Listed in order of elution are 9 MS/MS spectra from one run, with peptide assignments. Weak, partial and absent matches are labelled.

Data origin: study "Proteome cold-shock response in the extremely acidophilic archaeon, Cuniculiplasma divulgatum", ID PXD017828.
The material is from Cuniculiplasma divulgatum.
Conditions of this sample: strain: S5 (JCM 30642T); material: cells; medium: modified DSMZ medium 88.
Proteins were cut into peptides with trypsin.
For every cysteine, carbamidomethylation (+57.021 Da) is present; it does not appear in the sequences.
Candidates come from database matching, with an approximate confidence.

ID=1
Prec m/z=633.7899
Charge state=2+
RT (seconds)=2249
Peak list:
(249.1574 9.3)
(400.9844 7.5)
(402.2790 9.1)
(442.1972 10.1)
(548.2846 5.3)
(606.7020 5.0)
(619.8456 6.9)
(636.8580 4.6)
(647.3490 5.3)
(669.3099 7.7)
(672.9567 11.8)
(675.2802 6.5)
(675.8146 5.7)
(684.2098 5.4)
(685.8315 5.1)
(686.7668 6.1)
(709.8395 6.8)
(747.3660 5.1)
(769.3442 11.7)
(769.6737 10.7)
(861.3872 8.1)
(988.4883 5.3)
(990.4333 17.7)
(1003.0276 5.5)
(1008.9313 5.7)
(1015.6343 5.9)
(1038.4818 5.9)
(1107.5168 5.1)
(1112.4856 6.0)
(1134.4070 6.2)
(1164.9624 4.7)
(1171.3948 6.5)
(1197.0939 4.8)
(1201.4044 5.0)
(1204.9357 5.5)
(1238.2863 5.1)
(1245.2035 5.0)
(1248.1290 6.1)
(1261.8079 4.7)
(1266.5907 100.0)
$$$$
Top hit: YLENNVEEEK 0.90
Peak labels: {"a2+": 249.16, "y6+": 747.37, "y7+": 861.39, "y8+": 990.43, "precursor+": 1266.59}

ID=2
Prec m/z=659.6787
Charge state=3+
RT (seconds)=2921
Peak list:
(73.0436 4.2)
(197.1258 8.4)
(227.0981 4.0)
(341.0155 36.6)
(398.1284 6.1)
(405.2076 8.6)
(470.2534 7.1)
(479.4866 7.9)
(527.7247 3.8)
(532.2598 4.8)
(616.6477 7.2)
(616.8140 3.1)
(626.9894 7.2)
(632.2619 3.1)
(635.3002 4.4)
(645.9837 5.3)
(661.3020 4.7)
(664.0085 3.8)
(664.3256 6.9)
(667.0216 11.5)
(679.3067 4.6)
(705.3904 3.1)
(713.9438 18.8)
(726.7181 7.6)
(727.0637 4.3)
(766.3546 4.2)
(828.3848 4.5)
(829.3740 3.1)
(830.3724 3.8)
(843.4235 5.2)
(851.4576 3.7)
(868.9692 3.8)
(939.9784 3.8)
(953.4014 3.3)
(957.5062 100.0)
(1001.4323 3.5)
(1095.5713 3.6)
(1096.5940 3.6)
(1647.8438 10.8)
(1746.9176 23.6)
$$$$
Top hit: VMVTNSLHPDSVISNHVK 0.60
Peak labels: {"y11++": 616.81, "y10+": 1095.57, "y15+": 1647.84, "y16+": 1746.92}

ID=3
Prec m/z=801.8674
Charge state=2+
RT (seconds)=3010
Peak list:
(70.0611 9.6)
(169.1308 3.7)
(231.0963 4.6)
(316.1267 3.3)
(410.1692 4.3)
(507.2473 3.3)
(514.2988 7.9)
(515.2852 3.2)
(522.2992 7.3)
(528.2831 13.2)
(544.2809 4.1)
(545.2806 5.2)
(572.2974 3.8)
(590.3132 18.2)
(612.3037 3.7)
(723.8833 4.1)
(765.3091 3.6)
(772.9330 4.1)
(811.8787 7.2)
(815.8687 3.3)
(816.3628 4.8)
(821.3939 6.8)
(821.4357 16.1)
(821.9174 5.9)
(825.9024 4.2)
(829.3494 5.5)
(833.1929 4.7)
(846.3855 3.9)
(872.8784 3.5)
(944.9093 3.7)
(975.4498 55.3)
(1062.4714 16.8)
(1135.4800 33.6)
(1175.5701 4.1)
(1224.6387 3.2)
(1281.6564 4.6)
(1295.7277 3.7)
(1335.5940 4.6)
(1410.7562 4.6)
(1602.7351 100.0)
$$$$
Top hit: YTYISEEAENDIR 0.90
Peak labels: {"b3-H2O+": 410.17, "y7+": 846.39, "y8+": 975.45, "y9+": 1062.47, "y10+": 1175.57, "precursor+": 1602.74}

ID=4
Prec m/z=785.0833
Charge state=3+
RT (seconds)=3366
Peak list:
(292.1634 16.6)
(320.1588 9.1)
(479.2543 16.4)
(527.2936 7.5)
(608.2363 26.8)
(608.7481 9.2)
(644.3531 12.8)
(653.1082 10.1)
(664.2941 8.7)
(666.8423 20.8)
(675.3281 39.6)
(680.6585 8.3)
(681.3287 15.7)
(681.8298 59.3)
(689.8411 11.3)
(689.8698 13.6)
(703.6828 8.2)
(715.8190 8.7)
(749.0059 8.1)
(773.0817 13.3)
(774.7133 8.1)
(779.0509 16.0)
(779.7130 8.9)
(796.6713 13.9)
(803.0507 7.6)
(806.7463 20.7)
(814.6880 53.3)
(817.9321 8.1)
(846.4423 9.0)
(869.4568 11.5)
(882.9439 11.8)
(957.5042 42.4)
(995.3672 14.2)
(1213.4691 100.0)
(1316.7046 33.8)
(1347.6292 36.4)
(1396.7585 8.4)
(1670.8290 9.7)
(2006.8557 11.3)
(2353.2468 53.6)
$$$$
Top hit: RVAEGEIGGLALTEPGAGSDAAAIK 0.60
Peak labels: {"y11++": 479.25, "b11++": 527.29, "b9+": 869.46, "y11+": 957.50, "b14+": 1396.76, "precursor+": 2353.25}

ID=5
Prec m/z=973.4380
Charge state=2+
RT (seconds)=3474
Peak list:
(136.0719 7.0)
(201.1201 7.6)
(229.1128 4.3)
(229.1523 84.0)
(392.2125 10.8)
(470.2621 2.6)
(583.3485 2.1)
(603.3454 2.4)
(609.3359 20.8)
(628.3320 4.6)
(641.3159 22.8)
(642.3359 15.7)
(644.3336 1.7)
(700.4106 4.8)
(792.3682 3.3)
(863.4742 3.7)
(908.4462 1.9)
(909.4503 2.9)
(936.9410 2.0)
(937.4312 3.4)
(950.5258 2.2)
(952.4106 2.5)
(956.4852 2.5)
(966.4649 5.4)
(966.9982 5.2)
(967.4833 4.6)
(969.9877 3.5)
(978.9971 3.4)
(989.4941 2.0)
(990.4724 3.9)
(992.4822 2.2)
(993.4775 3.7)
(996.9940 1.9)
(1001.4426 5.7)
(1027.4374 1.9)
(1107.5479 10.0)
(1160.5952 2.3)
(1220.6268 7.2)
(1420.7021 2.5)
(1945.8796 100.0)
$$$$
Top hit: TDFPLSSFQTEGEDSASK 0.60
Peak labels: {"y4+": 392.21}

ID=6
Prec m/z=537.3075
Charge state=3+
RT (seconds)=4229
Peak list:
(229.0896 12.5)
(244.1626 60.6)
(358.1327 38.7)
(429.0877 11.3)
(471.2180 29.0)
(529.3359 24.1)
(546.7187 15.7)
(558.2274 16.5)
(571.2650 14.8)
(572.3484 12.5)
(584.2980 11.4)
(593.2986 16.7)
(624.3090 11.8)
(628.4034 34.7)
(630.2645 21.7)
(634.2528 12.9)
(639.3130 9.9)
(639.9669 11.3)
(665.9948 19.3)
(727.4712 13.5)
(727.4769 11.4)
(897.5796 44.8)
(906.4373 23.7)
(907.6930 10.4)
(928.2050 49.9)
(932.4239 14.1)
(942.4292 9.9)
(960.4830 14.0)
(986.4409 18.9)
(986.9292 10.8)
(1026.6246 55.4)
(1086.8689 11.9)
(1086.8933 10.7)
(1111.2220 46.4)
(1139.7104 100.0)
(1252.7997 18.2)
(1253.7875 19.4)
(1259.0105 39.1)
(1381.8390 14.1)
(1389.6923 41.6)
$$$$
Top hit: NNEIIEGIVVSVVPK 0.99
Peak labels: {"b2+": 229.09, "y2+": 244.16, "b3+": 358.13, "b4+": 471.22, "y5+": 529.34, "b5+": 584.30, "y6+": 628.40, "y7+": 727.47, "y9+": 897.58, "y10+": 1026.62, "y11+": 1139.71, "y12+": 1252.80, "y13+": 1381.84}

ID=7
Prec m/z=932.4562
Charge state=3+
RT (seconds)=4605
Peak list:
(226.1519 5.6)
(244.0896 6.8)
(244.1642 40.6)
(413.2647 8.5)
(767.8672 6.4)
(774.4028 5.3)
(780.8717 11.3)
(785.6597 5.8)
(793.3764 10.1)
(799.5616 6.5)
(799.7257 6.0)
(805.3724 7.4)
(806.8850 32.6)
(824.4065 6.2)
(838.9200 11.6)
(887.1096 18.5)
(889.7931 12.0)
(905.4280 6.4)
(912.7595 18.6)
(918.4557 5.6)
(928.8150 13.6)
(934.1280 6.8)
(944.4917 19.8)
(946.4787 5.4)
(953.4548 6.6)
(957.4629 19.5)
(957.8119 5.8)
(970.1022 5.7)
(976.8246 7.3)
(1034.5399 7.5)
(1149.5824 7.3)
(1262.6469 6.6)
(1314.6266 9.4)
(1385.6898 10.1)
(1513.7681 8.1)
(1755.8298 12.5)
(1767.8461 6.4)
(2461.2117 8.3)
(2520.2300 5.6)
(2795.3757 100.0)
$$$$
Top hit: ENIDSADVIISTSGMLDGGPALSYIEK 0.60
Peak labels: {"b2+": 244.09, "b9+": 957.46, "y10+": 1034.54, "y11+": 1149.58, "y12+": 1262.65, "b25+": 2520.23}

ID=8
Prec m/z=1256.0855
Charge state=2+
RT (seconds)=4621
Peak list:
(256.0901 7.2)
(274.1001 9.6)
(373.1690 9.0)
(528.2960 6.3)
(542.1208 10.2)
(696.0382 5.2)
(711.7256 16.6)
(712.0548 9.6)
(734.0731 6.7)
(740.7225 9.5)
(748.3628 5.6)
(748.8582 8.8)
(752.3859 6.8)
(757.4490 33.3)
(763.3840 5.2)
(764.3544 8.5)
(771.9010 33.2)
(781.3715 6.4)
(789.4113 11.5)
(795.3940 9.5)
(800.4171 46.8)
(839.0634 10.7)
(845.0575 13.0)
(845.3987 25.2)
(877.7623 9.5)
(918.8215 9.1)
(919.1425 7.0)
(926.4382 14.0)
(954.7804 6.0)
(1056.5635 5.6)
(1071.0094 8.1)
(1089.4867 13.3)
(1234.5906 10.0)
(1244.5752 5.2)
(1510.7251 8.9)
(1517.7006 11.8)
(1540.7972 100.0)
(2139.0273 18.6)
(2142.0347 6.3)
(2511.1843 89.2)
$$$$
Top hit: GSEVPADVGLEMESIAMGNLYNSK 0.60
Peak labels: {"b3-H2O+": 256.09, "b3+": 274.10, "b4+": 373.17, "y7+": 795.39, "y8+": 926.44, "y20+": 2139.03}

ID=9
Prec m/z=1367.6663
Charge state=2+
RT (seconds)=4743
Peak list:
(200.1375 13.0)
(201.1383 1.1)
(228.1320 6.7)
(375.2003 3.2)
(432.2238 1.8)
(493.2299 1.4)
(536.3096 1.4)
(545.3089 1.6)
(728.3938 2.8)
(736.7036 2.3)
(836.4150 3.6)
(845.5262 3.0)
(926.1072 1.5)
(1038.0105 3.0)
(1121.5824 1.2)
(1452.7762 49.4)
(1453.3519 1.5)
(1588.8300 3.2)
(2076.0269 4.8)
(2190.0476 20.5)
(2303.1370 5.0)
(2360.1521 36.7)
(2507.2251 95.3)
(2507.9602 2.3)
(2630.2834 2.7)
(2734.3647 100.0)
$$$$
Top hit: NIFGIDGYEHPQELTNAALDFIEK 0.90
Peak labels: {"a2+": 200.14, "a2+ isotope": 201.14, "b2+": 228.13, "b3+": 375.20, "b4+": 432.22, "y4+": 536.31, "b5+": 545.31, "y18++": 1038.01, "y10+": 1121.58, "y14+": 1588.83, "y19+": 2190.05, "y20+": 2303.14, "y21+": 2360.15, "y22+": 2507.23}